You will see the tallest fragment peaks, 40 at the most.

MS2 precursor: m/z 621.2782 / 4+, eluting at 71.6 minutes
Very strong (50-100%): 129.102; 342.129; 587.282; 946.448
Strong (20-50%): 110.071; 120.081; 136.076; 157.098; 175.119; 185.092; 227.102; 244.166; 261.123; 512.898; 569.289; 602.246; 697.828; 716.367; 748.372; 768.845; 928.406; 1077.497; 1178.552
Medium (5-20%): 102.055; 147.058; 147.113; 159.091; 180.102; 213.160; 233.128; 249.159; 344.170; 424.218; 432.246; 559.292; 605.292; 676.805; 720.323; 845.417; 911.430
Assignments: 587.282 (b5-H2O) | 342.129 (int(PED)) | 129.102 (y1-H2O) | 136.076 (imm. Y) | 120.081 (imm. F) | 244.166 (y2) | 768.845 (y13 2+) | 928.406 (b8-H2O) | 185.092 (int(PS)) | 1077.497 (y9) | 157.098 (int(PS-CO)) | 110.071 (imm. H) | 602.246 (int(PYPED)) | 227.102 (int(PE)) | 512.898 (y13 3+) | 1178.552 (y10) | 716.367 (y6) | 261.123 (int(PY)) | 102.055 (a1) | 845.417 (y7) | 676.805 (y11 2+) | 147.113 (y1) | 432.246 (y4) | 424.218 (b4-H2O) | 233.128 (int(PY-CO)) | 605.292 (b5) | 720.323 (y12 2+)
Call: ESKPYPEDPSC[Propionamide]TMTEFHSTPK
Conf.: 0.90
Could also be: none
Modifications: propionamide on C11; Elemental formula: C107H160N26O38S2; Monoisotopic mass: 2481.0828 Da; Precursor mass error: +0.3 ppm; Explained intensity: 73%; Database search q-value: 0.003; Protein match: Aminopeptidase N (Anpep, P97449); Protein positions: 253-273; Species: Mus musculus

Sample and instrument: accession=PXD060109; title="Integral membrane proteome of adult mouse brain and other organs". In terms of species, the sample is from Mus musculus. Digestion enzyme: trypsin.